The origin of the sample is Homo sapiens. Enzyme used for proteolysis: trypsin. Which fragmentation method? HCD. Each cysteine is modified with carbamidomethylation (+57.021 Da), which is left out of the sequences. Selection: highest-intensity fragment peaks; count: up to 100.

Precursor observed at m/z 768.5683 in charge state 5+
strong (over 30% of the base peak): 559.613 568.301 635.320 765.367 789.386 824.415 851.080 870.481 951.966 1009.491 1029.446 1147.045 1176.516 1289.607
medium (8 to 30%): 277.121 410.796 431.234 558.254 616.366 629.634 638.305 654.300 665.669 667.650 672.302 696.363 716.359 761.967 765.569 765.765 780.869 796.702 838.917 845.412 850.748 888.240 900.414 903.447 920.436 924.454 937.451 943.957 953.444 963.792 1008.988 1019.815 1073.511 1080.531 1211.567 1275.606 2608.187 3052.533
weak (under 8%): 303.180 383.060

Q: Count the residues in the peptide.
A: 32 residues long.

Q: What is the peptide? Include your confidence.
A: KGGEADNLDEFLKEFENPEVPREDQQQQHQQR
Probability: 99%
Also possible: n/a

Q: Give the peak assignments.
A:
303.180	y2
431.234	y3
568.301	y4
696.363	y5
824.415	y6
1080.531	y8
789.386	y12^2
838.917	y13^2
559.613	y13^3
903.447	y14^2
951.966	y15^2
1008.988	y16^2
1073.511	y17^2
1147.045	y18^2
1211.567	y19^2
1275.606	y20^2
850.748	y20^3
937.451	y22^3
558.254	b6
672.302	b7
900.414	b9
1029.446	b10
1176.516	b11
1289.607	b12
920.436	b24^3
654.300	y10-NH3^2
780.869	y12-NH3^2
765.367	b14-NH3^2
277.121	int(EF)
851.080	y20^3 M+1
1009.491	y16^2 M+1

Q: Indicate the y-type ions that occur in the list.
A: y2, y3, y4, y5, y6, y8, y12, y13, y14, y15, y16, y17, y18, y19, y20 and y22.

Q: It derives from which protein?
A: Double-strand-break repair protein rad21 homolog (RAD21, O60216), residues 406 to 437.

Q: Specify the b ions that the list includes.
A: b6, b7, b9, b10, b11, b12 and b24.